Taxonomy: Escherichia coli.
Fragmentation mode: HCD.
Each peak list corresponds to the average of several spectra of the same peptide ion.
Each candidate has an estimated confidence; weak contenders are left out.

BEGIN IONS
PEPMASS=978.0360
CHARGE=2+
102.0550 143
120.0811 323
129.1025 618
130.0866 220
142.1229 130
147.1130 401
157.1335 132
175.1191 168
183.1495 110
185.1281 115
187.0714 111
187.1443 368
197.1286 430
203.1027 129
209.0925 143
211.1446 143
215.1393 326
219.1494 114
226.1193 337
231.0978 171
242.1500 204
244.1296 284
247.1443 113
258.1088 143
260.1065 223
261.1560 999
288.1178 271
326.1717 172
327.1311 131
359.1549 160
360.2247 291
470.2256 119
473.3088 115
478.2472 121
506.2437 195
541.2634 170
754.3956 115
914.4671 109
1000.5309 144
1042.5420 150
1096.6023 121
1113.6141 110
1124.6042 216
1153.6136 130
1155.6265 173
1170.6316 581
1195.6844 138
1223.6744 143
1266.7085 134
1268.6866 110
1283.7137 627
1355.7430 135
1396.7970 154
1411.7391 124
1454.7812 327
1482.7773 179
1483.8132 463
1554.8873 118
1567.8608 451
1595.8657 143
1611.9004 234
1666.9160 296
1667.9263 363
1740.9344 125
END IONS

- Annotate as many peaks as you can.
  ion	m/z
imm(E)	102.0550
imm(F)	120.0811
a2	187.1443
b2-H2O	197.1286
b2	215.1393
int. GAL	242.1500
int. EGA	258.1088
int. MGA	260.1065
int. TEG	288.1178
b3-H2O	326.1717
int. TEGA	359.1549
int. LFV	360.2247
b6-H2O	541.2634
y7	754.3956
y9	1000.5309
y10-NH3	1096.6023
y10	1113.6141
y11-NH3	1153.6136
y11	1170.6316
y12-NH3	1266.7085
y12	1283.7137
y13	1396.7970
y14	1483.8132
y15	1554.8873
y16	1611.9004
y17	1740.9344

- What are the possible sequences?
  LTEGASILGLFVMGALVNK + a sodium ion in place of a proton (+21.982 Da) (site open)
Est. probability: 99%

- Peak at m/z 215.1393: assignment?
  The signal at m/z 215.1393 corresponds to b2, namely the first 2 residues (LT), charge 1+.

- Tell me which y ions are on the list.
  y7, y9, y10, y11, y12, y13, y14, y15, y16 and y17.

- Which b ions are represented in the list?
  b2.